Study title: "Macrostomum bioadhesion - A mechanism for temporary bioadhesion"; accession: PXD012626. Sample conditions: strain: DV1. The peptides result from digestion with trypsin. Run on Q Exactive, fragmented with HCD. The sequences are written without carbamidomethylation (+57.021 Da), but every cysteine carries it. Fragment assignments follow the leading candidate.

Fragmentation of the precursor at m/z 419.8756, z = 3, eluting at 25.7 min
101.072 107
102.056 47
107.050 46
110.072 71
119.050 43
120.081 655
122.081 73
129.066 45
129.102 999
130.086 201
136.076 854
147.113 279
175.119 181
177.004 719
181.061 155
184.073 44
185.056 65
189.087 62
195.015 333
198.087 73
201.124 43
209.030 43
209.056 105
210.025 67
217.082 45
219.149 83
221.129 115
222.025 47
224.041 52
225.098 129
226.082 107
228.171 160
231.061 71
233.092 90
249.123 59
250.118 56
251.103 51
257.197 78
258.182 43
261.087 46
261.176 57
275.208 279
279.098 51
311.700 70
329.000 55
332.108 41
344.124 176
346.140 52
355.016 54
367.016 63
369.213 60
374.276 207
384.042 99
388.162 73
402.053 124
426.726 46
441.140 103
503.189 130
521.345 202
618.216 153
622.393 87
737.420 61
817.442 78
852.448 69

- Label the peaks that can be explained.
  101.072: a1, 120.081: immonium F, 129.102: y1-H2O, 130.086: y1-NH3, 136.076: immonium Y, 147.113: y1, 189.087: DT-CO internal, 217.082: DT internal, 221.129: TF-CO internal, 225.098: b2-H2O, 226.082: b2-NH3, 228.171: VK internal, 231.061: DD internal, 249.123: TF internal, 251.103: YD-CO internal, 257.197: y2-H2O, 258.182: y2-NH3, 261.176: y4++, 275.208: y2, 279.098: YD internal, 311.700: y5++, 332.108: DDT internal, 369.213: y6++, 374.276: y3, 388.162: b3-H2O, 426.726: y7++, 503.189: b4-H2O, 521.345: y4, 618.216: b5-H2O, 622.393: y5, 737.420: y6, 852.448: y7

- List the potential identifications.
  QNYDDTFVKK (confidence 99%)

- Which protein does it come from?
  EF-hand domain-containing protein (BOX15_Mlig027993g1, A0A267H2Z4), residues 31 to 40.

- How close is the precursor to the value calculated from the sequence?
  That is an error of +1.0 ppm, since the calculated m/z is 419.8752.